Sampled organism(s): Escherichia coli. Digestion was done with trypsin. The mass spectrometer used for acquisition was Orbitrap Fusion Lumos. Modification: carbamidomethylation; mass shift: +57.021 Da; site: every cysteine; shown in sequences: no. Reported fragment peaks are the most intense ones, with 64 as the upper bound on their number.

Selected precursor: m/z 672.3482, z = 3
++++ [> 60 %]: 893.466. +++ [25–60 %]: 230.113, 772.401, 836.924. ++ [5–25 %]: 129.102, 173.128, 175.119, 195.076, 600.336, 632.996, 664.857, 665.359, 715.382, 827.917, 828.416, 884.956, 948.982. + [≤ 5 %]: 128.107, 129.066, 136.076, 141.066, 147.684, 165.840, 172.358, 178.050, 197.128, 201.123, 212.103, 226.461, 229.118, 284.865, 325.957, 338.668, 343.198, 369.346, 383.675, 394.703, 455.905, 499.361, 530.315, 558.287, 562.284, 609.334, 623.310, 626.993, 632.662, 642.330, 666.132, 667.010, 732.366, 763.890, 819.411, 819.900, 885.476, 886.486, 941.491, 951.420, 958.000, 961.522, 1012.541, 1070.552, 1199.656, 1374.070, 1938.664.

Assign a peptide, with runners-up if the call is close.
{"TQLENTEIQWLEAQRR": "99%"}

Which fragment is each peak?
{"y1": 175.119, "b2-H2O": 212.103, "b2": 230.113, "b3": 343.198, "y4": 530.315, "y13³⁺": 558.287, "y9²⁺": 600.336, "y5-NH3": 642.330, "y10²⁺": 664.857, "y10²⁺ isotope": 665.359, "y11²⁺": 715.382, "y12-NH3²⁺": 763.890, "y12²⁺": 772.401, "y13-H2O²⁺": 827.917, "y13-NH3²⁺": 828.416, "y13²⁺": 836.924, "y14-NH3²⁺": 884.956, "y14²⁺": 893.466, "y7-NH3": 941.491, "y15-NH3²⁺": 948.982, "y9": 1199.656}